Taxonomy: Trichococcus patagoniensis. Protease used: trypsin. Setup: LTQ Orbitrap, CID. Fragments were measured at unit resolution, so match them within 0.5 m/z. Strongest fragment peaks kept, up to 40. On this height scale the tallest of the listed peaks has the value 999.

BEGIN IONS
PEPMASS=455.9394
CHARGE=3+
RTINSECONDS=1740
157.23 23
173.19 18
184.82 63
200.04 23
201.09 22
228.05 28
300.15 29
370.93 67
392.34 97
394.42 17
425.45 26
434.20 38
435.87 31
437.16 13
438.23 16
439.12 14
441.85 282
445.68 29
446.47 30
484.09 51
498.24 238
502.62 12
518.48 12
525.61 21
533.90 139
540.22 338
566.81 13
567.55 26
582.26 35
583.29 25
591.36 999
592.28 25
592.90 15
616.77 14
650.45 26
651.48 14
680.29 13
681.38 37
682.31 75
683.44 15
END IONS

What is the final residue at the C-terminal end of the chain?
Residue: arginine (R).

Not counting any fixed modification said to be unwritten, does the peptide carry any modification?
Negative.

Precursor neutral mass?
Neutral mass: 1364.796 Da; formula: (m/z − 1.00728) × 3.

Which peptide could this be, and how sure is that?
ALDALVPIGRGQR
Chance of being right: 99%
Not ruled out: none

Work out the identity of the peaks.
- b2, 184.82
- b3, 300.15
- b4, 370.93
- y7²⁺, 392.34
- y8²⁺, 441.85
- b5, 484.09
- y9²⁺, 498.24
- y10²⁺, 533.90
- y11²⁺, 591.36
- b7, 680.29